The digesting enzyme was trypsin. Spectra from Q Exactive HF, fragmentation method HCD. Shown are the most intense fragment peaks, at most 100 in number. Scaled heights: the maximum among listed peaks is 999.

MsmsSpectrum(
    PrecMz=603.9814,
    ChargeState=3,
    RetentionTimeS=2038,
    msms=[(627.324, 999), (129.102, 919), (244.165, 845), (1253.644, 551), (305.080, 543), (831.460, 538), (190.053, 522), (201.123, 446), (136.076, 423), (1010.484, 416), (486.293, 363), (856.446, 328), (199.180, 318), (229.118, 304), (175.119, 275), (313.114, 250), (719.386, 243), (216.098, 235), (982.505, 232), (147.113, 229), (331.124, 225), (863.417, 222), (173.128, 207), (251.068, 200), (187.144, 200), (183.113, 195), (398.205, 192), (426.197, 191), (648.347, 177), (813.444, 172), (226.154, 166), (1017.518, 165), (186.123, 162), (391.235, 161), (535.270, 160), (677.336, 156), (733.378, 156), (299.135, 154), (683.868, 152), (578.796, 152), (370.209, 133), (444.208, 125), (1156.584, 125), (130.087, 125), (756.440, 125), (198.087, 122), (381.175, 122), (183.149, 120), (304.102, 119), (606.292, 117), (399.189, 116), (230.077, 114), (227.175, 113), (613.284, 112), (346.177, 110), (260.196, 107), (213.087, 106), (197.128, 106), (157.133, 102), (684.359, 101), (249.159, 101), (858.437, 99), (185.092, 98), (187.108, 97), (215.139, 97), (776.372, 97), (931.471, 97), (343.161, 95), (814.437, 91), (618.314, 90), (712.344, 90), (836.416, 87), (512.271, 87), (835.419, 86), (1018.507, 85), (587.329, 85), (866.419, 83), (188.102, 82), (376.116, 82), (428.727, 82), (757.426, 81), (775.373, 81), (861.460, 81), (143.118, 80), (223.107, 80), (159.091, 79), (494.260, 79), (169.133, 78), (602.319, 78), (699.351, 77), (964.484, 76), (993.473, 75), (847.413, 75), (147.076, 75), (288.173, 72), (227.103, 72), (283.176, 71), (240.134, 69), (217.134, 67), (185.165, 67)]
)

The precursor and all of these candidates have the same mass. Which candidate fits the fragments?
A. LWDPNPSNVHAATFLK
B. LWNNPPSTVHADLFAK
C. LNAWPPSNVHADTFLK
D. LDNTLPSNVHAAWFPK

The peptide is LDNTLPSNVHAAWFPK (D). Counting the matched b and y ions gives 2 for A, 2 for B, 2 for C and 15 for D.

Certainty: very high, 99%
Fragment matches: 129.102: y1-H2O, 130.087: y1-NH3, 147.113: y1, 159.091: imm. W, 201.123: a2, 226.154: y2-H2O, 229.118: b2, 244.165: y2, 299.135: internal-PSN, 313.114: internal-DNT-H2O, 331.124: internal-DNT, 343.161: b3, 391.235: y3, 398.205: internal-PSNV, 426.197: b4-H2O, 428.727: y7²⁺, 444.208: b4, 578.796: y10²⁺, 618.314: y11-H2O²⁺, 627.324: y11²⁺, 648.347: y5, 683.868: y12²⁺, 719.386: y6, 775.373: b14-NH3²⁺, 856.446: y7, 1156.584: y10, 1253.644: y11